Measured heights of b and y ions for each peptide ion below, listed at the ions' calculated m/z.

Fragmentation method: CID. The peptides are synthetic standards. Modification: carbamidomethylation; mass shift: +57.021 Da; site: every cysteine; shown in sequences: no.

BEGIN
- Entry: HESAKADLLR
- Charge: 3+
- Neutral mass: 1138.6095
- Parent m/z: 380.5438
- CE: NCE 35
      m/z Rel. Int.       Ion
=============================
  175.119       170        y1
  201.147        50      y3²⁺
  213.093        10      b4²⁺
  258.661        10      y4²⁺
  267.109       400        b2
  277.140        50      b5²⁺
  288.203       300        y2
  294.179       160      y5²⁺
  312.659       480      b6²⁺
  354.141       120        b3
  358.227       180      y6²⁺
  370.172       510      b7²⁺
  393.745        70      y7²⁺
  401.287       940        y3
  425.178       430        b4
  426.714       160      b8²⁺
  437.261       800      y8²⁺
  483.256       110      b9²⁺
  501.783       480      y9²⁺
  516.314      1000        y4
  553.273       330        b5
  587.351       920        y5
  624.310        20        b6
  715.446        30        y6
  739.337        10        b7
END

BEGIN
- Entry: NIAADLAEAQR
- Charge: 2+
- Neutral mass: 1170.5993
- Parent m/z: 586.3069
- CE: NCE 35
      m/z Rel. Int.       Ion
=============================
  228.134       256        b2
  299.171       140        b3
  374.215       233        y3
  472.743        47      y9²⁺
  485.235        70        b5
  529.285        23     y10²⁺
  574.294       419        y5
  598.320       233        b6
  798.399       163        b8
  873.442       349        y8
  944.480      1000        y9
END

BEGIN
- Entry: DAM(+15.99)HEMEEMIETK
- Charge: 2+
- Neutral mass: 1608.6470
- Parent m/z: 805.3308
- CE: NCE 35
      m/z Rel. Int.       Ion
=============================
  248.160       229        y2
  334.107        71        b3
  377.203       214        y3
  430.649        43      b7²⁺
  440.210        29      y7²⁺
  471.166       114        b4
  490.287       157        y4
  495.171        43      b8²⁺
  505.730        14      y8²⁺
  560.691        57      b9²⁺
  570.252        29      y9²⁺
  600.208       471        b5
  617.233        57     b10²⁺
  621.328       314        y5
  638.781       914     y10²⁺
  681.754        43     b11²⁺
  712.299       714     y11²⁺
  731.249       271        b6
  732.278       171     b12²⁺
  747.817      1000     y12²⁺
  750.370       386        y6
  860.291       257        b7
  879.413       471        y7
  989.334       371        b8
 1010.453       957        y8
 1120.374       500        b9
 1139.496       786        y9
 1233.458       571       b10
 1276.555       529       y10
 1362.501       614       b11
 1463.549       129       b12
END

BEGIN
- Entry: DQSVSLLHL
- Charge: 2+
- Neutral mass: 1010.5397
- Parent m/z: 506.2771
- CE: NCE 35
      m/z Rel. Int.       Ion
=============================
  244.093       410        b2
  269.161       110        y2
  331.125        80        b3
  382.245       120        y3
  384.734        40      y7²⁺
  430.193       110        b4
  440.730       240      b8²⁺
  448.764        30      y8²⁺
  495.329       100        y4
  517.225        30        b5
  582.361       700        y5
  630.309        50        b6
  681.429       260        y6
  743.393        60        b7
  768.461      1000        y7
  880.452        30        b8
END

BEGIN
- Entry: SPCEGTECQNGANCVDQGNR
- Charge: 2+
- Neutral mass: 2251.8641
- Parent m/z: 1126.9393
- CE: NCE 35
      m/z Rel. Int.       Ion
=============================
  345.123        10        b3
  346.183       110        y3
  474.242       870        y4
  531.187        50        b5
  545.738        20     y10²⁺
  589.269       600        y5
  632.234        40        b6
  666.789        10     y12²⁺
  688.337       230        y6
  746.804        30     y13²⁺
  761.277       130        b7
  848.368       530        y7
  861.850        20     y15²⁺
  921.308        80        b8
  954.882        70     y17²⁺
  962.411       720        y8
 1033.448       300        y9
 1034.897       350     y18²⁺
 1049.366       170        b9
 1083.423       240     y19²⁺
 1090.469      1000       y10
 1163.409       230       b10
 1204.512       660       y11
 1220.431        50       b11
 1291.468       130       b12
 1332.571       220       y12
 1405.511       180       b13
 1492.602       630       y13
 1565.541        40       b14
 1621.644       240       y14
 1664.610       250       b15
 1722.692       120       y15
 1779.713       710       y16
 1907.695        60       b17
 1908.756       120       y17
END

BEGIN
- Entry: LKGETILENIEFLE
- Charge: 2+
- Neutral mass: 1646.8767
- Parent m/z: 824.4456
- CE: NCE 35
      m/z Rel. Int.       Ion
=============================
  242.186        20        b2
  261.145       270        y2
  408.213       190        y3
  428.250        60        b4
  442.758        20      b8²⁺
  529.298       180        b5
  537.255       170        y4
  556.322        30     b10²⁺
  620.843       160     b11²⁺
  642.382       730        b6
  650.340       100        y5
  694.377      1000     b12²⁺
  750.919       600     b13²⁺
  755.466       690        b7
  764.383       270        y6
  767.904        30     y13²⁺
  884.509       690        b8
  893.425       250        y7
  998.552       240        b9
 1006.509       480        y8
 1111.636       680       b10
 1119.593        80        y9
 1220.641        50       y10
 1240.678       840       b11
 1387.747       860       b12
 1406.705        90       y12
 1500.831        70       b13
END

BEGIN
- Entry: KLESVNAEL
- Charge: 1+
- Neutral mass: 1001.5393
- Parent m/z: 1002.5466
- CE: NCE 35
      m/z Rel. Int.       Ion
=============================
  371.229        50        b3
  458.261        30        b4
  557.329       250        b5
  632.325        20        y6
  671.372       120        b6
  742.409       410        b7
  761.368        40        y7
  871.452      1000        b8
  874.452        60        y8
END

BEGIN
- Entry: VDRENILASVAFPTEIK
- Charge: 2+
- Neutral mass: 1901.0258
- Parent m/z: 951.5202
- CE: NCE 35
      m/z Rel. Int.       Ion
=============================
  371.204        70        b3
  389.239        20        y3
  490.287        30        y4
  500.246        50        b4
  584.820        20     b11²⁺
  587.340       530        y5
  588.337       190     y11²⁺
  614.289        40        b5
  658.354        10     b12²⁺
  727.373        90        b6
  734.408       250        y6
  805.445       210        y7
  821.925        20     b15²⁺
  840.457       160        b7
  844.473       530     y15²⁺
  878.467        20     b16²⁺
  904.514        80        y8
  911.495       220        b8
  991.546       140        y9
  998.527        90        b9
 1062.583       130       y10
 1097.595       240       b10
 1168.632       440       b11
 1175.667        90       y11
 1288.751       150       y12
 1315.700      1000       b12
 1402.794        20       y13
 1513.801        30       b14
 1531.837        20       y14
 1642.844       180       b15
 1755.928        70       b16
END

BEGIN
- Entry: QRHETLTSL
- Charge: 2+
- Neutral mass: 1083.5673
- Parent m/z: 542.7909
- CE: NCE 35
      m/z Rel. Int.       Ion
=============================
  219.134        50        y2
  285.167        20        b2
  320.182        30        y3
  326.662        10      b5²⁺
  383.204        30      b6²⁺
  422.226        10        b3
  433.728       150      b7²⁺
  477.244        80      b8²⁺
  534.313      1000        y5
  551.268        20        b4
  652.316        30        b5
  765.400        90        b6
  800.415        30        y7
  866.448        40        b7
END

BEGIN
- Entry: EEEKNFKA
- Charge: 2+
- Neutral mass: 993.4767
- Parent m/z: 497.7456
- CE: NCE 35
      m/z Rel. Int.       Ion
=============================
  433.224        91      y7²⁺
  453.222      1000      b7²⁺
  479.261       636        y4
  607.356       182        y5
  736.399       273        y6
  777.341        91        b6
END